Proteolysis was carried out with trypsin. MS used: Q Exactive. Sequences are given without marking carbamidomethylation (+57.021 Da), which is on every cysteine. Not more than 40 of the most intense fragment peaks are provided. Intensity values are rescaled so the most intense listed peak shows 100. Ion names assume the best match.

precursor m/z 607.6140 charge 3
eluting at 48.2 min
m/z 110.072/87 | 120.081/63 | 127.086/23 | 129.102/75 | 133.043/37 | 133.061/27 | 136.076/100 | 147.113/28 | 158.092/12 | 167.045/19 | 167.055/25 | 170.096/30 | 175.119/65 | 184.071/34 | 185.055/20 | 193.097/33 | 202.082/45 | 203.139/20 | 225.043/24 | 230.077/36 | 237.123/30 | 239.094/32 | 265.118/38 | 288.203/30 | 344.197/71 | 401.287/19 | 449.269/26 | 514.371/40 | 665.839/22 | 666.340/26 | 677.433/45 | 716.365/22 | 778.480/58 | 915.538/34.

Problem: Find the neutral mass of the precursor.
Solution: Computed: 1819.820 Da. Method: (m/z − 1.00728) × 3.

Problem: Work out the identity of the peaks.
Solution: imm(H) at 110.072 | imm(C(cam)) at 133.043 | imm(Y) at 136.076 | y1-NH3 at 158.092 | y1 at 175.119 | a2 at 202.082 | b2 at 230.077 | TY-CO internal at 237.123 | TY internal at 265.118 | y2 at 288.203 | y3 at 401.287 | y7-H2O++ at 449.269 | y4 at 514.371 | y11++ at 665.839 | y11++ 13C at 666.340 | y5 at 677.433 | y12++ at 716.365 | y6 at 778.480 | y7 at 915.538

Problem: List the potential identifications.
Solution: NDCTGNEDHTYLILR
Confidence in the match: 0.99

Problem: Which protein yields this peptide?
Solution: Apolipoprotein B (APOB, A0A3Q2HRX3), residues 471 to 485.

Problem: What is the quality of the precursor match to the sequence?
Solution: Calculated m/z: 607.6126; error: +2.3 ppm.

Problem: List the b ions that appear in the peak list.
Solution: b2.

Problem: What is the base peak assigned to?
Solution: The peak at m/z 136.076 belongs to imm(Y), i.e. the immonium ion of tyrosine.